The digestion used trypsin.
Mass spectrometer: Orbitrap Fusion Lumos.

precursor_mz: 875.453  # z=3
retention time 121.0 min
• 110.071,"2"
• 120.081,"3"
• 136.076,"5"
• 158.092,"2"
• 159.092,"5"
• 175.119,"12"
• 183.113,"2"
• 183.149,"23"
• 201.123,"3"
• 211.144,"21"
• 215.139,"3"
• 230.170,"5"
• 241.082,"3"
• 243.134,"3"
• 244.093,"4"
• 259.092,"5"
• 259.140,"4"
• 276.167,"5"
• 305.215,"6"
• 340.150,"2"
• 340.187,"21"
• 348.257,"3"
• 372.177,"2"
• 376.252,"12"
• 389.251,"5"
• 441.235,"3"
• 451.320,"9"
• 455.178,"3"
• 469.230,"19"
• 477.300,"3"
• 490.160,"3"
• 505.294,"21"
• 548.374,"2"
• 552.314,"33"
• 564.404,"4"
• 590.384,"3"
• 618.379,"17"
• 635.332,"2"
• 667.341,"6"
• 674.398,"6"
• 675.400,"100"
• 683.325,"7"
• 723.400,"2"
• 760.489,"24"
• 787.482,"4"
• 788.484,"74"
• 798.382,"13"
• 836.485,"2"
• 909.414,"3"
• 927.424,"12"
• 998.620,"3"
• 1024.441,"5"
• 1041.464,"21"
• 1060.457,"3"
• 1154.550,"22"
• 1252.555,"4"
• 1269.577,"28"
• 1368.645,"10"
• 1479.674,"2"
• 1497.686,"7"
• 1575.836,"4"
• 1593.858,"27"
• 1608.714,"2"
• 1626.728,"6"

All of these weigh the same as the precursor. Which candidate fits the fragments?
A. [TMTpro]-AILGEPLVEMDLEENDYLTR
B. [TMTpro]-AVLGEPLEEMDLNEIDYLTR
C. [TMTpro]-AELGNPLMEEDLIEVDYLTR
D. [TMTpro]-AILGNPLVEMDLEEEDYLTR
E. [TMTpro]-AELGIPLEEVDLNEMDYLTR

Chosen: E ([TMTpro]-AELGIPLEEVDLNEMDYLTR). b and y ions matched: 9 for A, 6 for B, 9 for C, 6 for D and 19 for E.

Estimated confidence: near certain, 99%
Marked peaks: 175.119 -> y1 | 276.167 -> y2 | 389.251 -> y3 | 552.314 -> y4 | 667.341 -> y5 | 798.382 -> y6 | 927.424 -> y7 | 1041.464 -> y8 | 1154.550 -> y9 | 1269.577 -> y10 | 1368.645 -> y11 | 1497.686 -> y12 | 1626.728 -> y13 | 376.252 -> b1 | 505.294 -> b2 | 618.379 -> b3 | 675.400 -> b4 | 788.484 -> b5 | 998.620 -> b7 | 158.092 -> y1-NH3 | 259.140 -> y2-NH3 | 909.414 -> y7-H2O | 1024.441 -> y8-NH3 | 1252.555 -> y10-NH3 | 1479.674 -> y12-H2O | 1608.714 -> y13-H2O | 348.257 -> a1 | 477.300 -> a2 | 590.384 -> a3 | 760.489 -> a5 | 183.149 -> int. IP-CO | 211.144 -> int. IP | 215.139 -> int. LT | 241.082 -> int. EE-H2O | 243.134 -> int. EL | 244.093 -> int. NE | 259.092 -> int. EE | 340.187 -> int. PLE | 372.177 -> int. LEE | 469.230 -> int. PLEE | 490.160 -> int. NEMD | 683.325 -> int. PLEEVD | 136.076 -> immonium Y | 305.215 -> cleaved tag